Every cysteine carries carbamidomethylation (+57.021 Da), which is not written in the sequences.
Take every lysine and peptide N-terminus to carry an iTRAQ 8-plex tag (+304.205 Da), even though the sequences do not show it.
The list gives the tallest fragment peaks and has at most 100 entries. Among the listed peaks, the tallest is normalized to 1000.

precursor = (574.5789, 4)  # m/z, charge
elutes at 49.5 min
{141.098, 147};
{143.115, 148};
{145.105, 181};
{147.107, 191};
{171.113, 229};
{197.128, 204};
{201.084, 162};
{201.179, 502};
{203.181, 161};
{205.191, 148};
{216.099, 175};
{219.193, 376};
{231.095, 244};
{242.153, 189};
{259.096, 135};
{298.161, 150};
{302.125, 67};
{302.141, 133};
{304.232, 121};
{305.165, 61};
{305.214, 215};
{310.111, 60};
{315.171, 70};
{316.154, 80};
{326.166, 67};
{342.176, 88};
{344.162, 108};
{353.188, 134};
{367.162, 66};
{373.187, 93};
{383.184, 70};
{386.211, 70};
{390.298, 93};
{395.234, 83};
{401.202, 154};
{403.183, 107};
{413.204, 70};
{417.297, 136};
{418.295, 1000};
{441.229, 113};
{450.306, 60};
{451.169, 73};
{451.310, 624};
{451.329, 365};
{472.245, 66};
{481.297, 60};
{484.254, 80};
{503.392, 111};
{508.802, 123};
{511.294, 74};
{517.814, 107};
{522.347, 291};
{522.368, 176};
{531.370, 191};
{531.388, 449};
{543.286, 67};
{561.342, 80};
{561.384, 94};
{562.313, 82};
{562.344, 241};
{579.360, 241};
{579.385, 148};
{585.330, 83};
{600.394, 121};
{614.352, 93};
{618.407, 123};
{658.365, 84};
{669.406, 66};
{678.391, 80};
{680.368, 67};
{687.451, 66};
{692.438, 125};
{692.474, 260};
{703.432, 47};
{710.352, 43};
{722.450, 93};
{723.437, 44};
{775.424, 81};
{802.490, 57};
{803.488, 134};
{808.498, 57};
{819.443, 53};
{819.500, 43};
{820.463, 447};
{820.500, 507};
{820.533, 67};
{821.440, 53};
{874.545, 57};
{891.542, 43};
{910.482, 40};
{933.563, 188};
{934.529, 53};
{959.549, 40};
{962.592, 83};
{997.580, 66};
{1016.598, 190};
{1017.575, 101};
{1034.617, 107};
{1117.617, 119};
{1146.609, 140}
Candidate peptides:
1. LLSSDLTEAVAAQLQK: 99%
PTMs: only the fixed ones; Molecular formula: C87[13C]14H175N25[15N]2O32; Theoretical neutral mass: 2294.3307 Da; Matched intensity: 37%; Bonds covered: 12 of 15; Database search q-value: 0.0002; Neutral mass: 2294.286 Da; Order not fixed by the main ion series: S4-D5, E8-V10
Interpreted peaks: b1 418.295, y1 451.310, b2 531.388, b5 820.463, y3 692.474, y2-NH3 562.344, intact tag 305.214, b7-H2O 1016.598, AVA internal 242.153, b6 933.563, TEAV internal 401.202, y2 579.385, y4-NH3 803.488, b3 618.407, b3-H2O 600.394, a2 503.392, LSSD internal 403.183, b7 1034.617, a1 390.298, y6 962.592, SDL internal 316.154, y4 820.533, b4-H2O 687.451, y5-NH3 874.545, b5-H2O 802.490, y5 891.542

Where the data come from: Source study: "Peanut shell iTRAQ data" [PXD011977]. The sample originates from Arachis hypogaea. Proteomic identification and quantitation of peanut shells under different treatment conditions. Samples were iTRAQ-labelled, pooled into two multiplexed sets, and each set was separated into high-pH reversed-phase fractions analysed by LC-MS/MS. Sample details: run type: fraction series; material: shell; extract: high-pH reversed-phase peptide fraction; itraq channels: mixed treatment conditions. Proteins were proteolysed with trypsin. Which instrument? TripleTOF 5600.